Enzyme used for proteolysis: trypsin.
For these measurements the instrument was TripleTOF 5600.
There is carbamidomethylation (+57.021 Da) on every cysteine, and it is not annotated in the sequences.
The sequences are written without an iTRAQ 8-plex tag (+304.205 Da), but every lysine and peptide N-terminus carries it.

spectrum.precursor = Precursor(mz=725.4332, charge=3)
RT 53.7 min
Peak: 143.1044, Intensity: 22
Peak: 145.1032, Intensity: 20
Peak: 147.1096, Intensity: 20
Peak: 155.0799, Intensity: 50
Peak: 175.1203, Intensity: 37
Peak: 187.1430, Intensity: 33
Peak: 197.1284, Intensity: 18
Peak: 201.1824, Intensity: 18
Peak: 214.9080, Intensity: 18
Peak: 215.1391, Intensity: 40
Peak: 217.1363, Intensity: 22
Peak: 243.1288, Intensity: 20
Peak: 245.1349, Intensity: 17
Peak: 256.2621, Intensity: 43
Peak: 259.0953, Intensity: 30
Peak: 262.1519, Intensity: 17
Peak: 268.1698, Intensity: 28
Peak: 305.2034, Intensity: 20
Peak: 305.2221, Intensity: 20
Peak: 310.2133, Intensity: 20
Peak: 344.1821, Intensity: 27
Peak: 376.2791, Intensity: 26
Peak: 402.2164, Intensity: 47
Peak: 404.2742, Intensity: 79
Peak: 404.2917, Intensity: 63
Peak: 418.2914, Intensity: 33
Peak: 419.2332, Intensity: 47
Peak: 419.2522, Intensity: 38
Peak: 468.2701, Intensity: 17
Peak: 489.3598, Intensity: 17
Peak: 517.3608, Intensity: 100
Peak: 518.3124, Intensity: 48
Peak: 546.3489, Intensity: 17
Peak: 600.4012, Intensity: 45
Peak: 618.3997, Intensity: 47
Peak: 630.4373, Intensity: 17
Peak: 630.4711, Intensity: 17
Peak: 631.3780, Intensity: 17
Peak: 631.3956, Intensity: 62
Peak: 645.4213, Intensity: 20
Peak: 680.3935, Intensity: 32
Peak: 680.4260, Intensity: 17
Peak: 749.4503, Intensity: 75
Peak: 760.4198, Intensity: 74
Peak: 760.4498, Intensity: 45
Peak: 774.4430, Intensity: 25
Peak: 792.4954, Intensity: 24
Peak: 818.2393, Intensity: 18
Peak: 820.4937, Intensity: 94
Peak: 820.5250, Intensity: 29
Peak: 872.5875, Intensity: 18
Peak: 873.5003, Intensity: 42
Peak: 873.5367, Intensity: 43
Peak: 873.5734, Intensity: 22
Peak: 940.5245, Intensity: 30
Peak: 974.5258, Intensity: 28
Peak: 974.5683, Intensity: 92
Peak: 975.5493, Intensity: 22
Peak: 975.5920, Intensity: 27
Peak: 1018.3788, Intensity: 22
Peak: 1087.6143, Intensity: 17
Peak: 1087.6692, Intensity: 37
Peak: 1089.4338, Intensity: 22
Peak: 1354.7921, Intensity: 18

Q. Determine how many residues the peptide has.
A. Length: 17 residues.

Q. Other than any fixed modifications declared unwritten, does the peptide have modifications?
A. No modifications to list.

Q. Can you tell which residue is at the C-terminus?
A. Arginine (R)

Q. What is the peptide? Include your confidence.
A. {"VLTMAPGLITLEIVPFR": "secure, 99%"}

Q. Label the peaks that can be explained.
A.
175.1203  y1
187.1430  int(LT-CO)
197.1284  int(VP)
215.1391  int(LT)
310.2133  int(IVP)
344.1821  int(TLE)
376.2791  a1
402.2164  y3-NH3
404.2742  b1
419.2332  y3
517.3608  b2
518.3124  y4
600.4012  b3-H2O
631.3956  y5
749.4503  b4
760.4498  y6
792.4954  a5
820.4937  b5
873.5367  y7
974.5683  b7
1087.6692  b8
1354.7921  y12

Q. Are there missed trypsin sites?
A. Count: 0.